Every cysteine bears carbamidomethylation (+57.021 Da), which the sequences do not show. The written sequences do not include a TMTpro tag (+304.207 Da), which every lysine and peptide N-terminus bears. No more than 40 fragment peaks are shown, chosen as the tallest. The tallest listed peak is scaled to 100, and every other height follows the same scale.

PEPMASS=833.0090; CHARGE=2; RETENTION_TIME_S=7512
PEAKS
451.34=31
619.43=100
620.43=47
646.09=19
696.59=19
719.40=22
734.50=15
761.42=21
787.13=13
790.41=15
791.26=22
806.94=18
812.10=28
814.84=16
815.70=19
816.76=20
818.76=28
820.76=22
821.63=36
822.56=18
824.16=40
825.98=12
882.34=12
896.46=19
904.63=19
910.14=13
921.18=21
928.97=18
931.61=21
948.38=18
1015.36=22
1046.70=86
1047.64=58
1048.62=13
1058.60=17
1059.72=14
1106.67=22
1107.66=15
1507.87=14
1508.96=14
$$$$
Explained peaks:
451.34 → y1
619.43 → y3
734.50 → y4
904.63 → y6
761.42 → b4
818.76 → b5
931.61 → b6
1046.70 → b7
824.16 → precursor-H2O++
620.43 → y3 isotope
1047.64 → b7 isotope
Suggested sequence: TILEGIDPAK
Posterior probability: 0.98
Molecular formula: C63[13C]14H131N13[15N]4O22
Monoisotopic mass: 1664.0006 Da
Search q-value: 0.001

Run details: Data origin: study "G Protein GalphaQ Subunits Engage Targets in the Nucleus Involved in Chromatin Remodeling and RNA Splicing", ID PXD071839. The analysed material came from Homo sapiens. Peptides were produced with trypsin as the protease. Note that the data were acquired on Orbitrap Fusion with CID fragmentation. Low-resolution MS/MS; allow 0.5 m/z on fragment masses.